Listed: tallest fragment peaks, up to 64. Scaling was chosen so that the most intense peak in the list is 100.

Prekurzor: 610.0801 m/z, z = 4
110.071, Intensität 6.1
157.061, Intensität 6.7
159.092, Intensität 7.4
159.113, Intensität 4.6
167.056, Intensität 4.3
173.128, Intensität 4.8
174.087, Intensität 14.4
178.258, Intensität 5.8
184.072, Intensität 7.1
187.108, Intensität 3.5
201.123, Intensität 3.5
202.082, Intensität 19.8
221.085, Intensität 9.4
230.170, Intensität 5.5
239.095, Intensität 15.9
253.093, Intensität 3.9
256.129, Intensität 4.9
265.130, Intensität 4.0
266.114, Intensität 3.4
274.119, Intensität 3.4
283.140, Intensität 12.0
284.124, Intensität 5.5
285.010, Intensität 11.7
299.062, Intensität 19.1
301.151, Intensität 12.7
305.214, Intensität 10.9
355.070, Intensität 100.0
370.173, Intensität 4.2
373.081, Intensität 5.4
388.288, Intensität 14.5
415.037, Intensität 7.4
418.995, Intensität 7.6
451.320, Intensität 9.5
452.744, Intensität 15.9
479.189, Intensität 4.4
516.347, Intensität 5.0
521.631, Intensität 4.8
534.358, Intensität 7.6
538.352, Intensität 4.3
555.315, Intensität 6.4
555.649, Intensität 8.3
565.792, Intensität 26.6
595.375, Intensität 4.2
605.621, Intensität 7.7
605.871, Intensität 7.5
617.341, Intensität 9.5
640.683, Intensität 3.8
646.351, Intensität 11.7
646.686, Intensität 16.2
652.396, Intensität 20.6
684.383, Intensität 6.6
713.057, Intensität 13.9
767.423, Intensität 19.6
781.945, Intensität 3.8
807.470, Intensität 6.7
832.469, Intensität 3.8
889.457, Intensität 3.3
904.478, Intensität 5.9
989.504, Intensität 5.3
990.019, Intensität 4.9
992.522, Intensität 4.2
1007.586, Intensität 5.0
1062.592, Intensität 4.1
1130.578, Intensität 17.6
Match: NSVSLSWTK(+304.21)PEHDGGSK(+304.21), 99%
Formula: C94[13C]14H171N25[15N]4O34
Precursor error: +0.8 ppm
Matched intensity: 56%
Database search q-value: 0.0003
Observed mass: 2436.291 Da
Stretches of unproven order: N1-S2, S4-L5, P10-E11
Assignments:
110.071, Intensität 6.1 [immonium H]
157.061, Intensität 6.7 [?]
159.092, Intensität 7.4 [immonium W]
159.113, Intensität 4.6 [internal SV-CO]
167.056, Intensität 4.3 [?]
173.128, Intensität 4.8 [internal SL-CO]
174.087, Intensität 14.4 [a2]
178.258, Intensität 5.8 [?]
184.072, Intensität 7.1 [b2-H2O]
187.108, Intensität 3.5 [internal SV]
201.123, Intensität 3.5 [internal SL]
202.082, Intensität 19.8 [b2]
221.085, Intensität 9.4 [?]
230.170, Intensität 5.5 [?]
239.095, Intensität 15.9 [?]
253.093, Intensität 3.9 [internal HD]
256.129, Intensität 4.9 [?]
265.130, Intensität 4.0 [?]
266.114, Intensität 3.4 [?]
274.119, Intensität 3.4 [internal SW]
283.140, Intensität 12.0 [b3-H2O]
284.124, Intensität 5.5 [b3-NH3]
285.010, Intensität 11.7 [?]
299.062, Intensität 19.1 [?]
301.151, Intensität 12.7 [b3]
305.214, Intensität 10.9 [intact tag]
355.070, Intensität 100.0 [?]
370.173, Intensität 4.2 [b4-H2O]
373.081, Intensität 5.4 [?]
388.288, Intensität 14.5 [?]
415.037, Intensität 7.4 [?]
418.995, Intensität 7.6 [?]
451.320, Intensität 9.5 [y1]
452.744, Intensität 15.9 [y6^2]
479.189, Intensität 4.4 [internal PEHD]
516.347, Intensität 5.0 [internal TK(+304.21)-H2O]
521.631, Intensität 4.8 [y9^3]
534.358, Intensität 7.6 [internal TK(+304.21)]
538.352, Intensität 4.3 [y2]
555.315, Intensität 6.4 [y10^3]
555.649, Intensität 8.3 [y10^3 iso1]
565.792, Intensität 26.6 [y8^2]
595.375, Intensität 4.2 [y3]
605.621, Intensität 7.7 [?]
605.871, Intensität 7.5 [?]
617.341, Intensität 9.5 [y11^3]
640.683, Intensität 3.8 [?]
646.351, Intensität 11.7 [y12^3]
646.686, Intensität 16.2 [y12^3 iso1]
652.396, Intensität 20.6 [y4]
684.383, Intensität 6.6 [?]
713.057, Intensität 13.9 [y14^3]
767.423, Intensität 19.6 [y5]
781.945, Intensität 3.8 [y9^2]
807.470, Intensität 6.7 [internal SWTK(+304.21)]
832.469, Intensität 3.8 [y10^2]
889.457, Intensität 3.3 [?]
904.478, Intensität 5.9 [y6]
989.504, Intensität 5.3 [?]
990.019, Intensität 4.9 [?]
992.522, Intensität 4.2 [?]
1007.586, Intensität 5.0 [?]
1062.592, Intensität 4.1 [?]
1130.578, Intensität 17.6 [y8]

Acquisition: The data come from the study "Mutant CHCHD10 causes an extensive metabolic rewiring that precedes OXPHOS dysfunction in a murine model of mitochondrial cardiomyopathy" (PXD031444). The origin of the sample is Mus musculus. Sample conditions: material: heart. Proteins were cut into peptides with trypsin. Fragmentation by HCD; spectra measured on Orbitrap Fusion Lumos.